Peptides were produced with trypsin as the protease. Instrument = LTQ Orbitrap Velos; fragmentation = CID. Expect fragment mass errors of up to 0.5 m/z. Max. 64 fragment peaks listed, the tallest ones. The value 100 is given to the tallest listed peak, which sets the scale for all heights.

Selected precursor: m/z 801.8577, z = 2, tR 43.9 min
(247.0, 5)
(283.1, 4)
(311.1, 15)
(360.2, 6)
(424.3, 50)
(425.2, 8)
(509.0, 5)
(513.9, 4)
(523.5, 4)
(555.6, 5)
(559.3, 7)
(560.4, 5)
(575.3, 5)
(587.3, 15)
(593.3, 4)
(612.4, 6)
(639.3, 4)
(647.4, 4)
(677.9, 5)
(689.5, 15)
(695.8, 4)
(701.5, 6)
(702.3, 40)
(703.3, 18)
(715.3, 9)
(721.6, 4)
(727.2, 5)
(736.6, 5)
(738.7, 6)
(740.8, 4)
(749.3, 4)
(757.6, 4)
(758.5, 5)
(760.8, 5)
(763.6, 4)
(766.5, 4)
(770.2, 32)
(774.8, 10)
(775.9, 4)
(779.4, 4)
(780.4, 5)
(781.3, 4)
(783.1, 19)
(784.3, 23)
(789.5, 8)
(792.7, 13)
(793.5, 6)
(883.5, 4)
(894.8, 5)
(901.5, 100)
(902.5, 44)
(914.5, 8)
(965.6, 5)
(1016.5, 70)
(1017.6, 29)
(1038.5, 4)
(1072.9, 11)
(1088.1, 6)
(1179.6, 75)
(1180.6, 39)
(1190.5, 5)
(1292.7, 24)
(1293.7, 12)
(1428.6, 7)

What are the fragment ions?
575.3 (y(5)), 689.5 (y(7)), 901.5 (y(9)), 1016.5 (y(10)), 509.0 (y(10) 2+), 1179.6 (y(11)), 1292.7 (y(12)), 311.1 (b(2)), 424.3 (b(3)), 587.3 (b(4)), 702.3 (b(5)), 914.5 (b(7)), 1428.6 (b(13)), 883.5 (y(9)-H2O), 559.3 (a(4)), 792.7 (p-H2O 2+), 425.2 (b(3) isotope), 703.3 (b(5) isotope), 902.5 (y(9) isotope), 1017.6 (y(10) isotope), 1180.6 (y(11) isotope), 1293.7 (y(12) isotope)

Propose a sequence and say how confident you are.
#1 M(+15.99)YLYDPDGGGTELR: high

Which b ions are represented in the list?
b2, b3, b4, b5, b7 and b13.

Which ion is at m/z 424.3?
m/z 424.3 is identified as b(3), representing the first 3 residues (MYL), charge 1+.

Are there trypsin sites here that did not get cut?
Missed cleavages: none.

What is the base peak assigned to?
m/z 901.5 is due to y(9), that is, the last 9 residues (PDGGGTELR), charge 1+.